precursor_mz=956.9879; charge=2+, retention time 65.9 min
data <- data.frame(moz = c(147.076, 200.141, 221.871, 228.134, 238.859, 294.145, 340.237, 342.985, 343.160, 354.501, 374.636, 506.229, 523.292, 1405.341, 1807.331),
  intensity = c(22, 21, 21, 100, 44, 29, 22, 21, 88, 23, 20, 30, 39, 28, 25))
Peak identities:
147.076: y1
294.145: y2
523.292: y4
228.134: b2
343.160: b3
506.229: b4
200.141: a2
Peptide: NLDYVATSINEAVTKFQ
How sure: 0.90
Modifications: none
Mass error: +1.8 ppm
Backbone bonds with an ion: 6 of 16
Organism: Rattus norvegicus
Measured neutral mass: 1911.961 Da

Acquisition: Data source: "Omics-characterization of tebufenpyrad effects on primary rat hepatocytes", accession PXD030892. The biological source of the sample is Rattus norvegicus. The study examines how the pesticide and mitochondrial complex I inhibitor tebufenpyrad affects liver cells using proteomics. Primary rat hepatocytes were exposed for 24 hours to tebufenpyrad or a DMSO solvent control in triplicate, and both cell lysates and culture media (secretome) were analysed. Conditions of this sample: treatment: vehicle (DMSO); dose: 0 µM (1% DMSO); time: 24 h. The proteins were cleaved with trypsin. Spectra from Q Exactive.